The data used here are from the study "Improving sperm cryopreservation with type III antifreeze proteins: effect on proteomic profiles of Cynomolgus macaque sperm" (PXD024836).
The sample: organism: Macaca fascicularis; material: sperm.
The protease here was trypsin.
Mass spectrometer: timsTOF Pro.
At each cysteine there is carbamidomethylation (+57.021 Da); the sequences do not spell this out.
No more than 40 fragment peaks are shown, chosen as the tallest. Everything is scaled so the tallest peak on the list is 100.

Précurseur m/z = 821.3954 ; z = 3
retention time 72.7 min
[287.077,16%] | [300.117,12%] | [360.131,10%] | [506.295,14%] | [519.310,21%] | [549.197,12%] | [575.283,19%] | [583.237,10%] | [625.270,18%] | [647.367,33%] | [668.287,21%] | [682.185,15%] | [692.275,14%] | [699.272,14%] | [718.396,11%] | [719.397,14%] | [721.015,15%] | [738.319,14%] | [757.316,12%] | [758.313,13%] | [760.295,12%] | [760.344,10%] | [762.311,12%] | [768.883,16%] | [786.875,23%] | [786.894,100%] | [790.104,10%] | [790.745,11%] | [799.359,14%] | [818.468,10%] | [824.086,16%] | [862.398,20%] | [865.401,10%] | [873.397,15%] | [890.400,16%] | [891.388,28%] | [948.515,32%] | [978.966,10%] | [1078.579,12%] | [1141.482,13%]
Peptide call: CTEWSLLPPATEEMVAQSSVVK
Probability correct: 60%
Lower-ranked matches: something unlisted 40%
Neutral mass: 2461.164 Da
Fragment matches:
519.310 → y5
647.367 → y6
786.894 → y15++
890.400 → b7
948.515 → y9